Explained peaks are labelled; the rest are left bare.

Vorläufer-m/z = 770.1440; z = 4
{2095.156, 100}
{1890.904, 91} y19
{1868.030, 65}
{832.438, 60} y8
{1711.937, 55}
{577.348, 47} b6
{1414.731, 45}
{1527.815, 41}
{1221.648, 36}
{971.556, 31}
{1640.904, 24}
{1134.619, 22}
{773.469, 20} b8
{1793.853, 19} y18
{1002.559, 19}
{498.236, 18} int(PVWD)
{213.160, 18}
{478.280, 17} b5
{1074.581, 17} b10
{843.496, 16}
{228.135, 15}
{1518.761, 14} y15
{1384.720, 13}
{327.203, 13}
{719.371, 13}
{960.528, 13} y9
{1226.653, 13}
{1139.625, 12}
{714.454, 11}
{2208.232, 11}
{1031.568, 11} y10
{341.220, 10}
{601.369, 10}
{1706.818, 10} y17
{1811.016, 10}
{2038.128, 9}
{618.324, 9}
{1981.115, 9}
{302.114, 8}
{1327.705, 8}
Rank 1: AHGLVVPVWDLPSGMSADDVAKPAAAFAER, 90%
Modifications: none | Chemical formula: C138H213N37O41S | Theoretical neutral mass: 3076.5440 Da | Precursor error: +0.9 ppm | Intensity explained: 34% | Backbone bonds with an ion: 11 of 29 | Protein match: Preprotein translocase subunit SecA (SRIMR7_19080, A0ABY3Z1X5) | Location: 263-292 | Species: Streptomyces rimosus | Precursor neutral mass: 3076.547 Da | Residues the ladder does not order: A1-V5, P7-V8, W9-D10, G14-M15, S16-V20, P23-R30

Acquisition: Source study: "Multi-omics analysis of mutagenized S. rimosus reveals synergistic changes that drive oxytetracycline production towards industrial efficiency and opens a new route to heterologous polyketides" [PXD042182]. Sample source (organism): Streptomyces rimosus subsp. rimosus. Sample conditions: material: cells. Proteins were digested with trypsin. Spectrometer: Q Exactive HF. Fragments with a clear isotope pattern were recalculated as singly charged ions.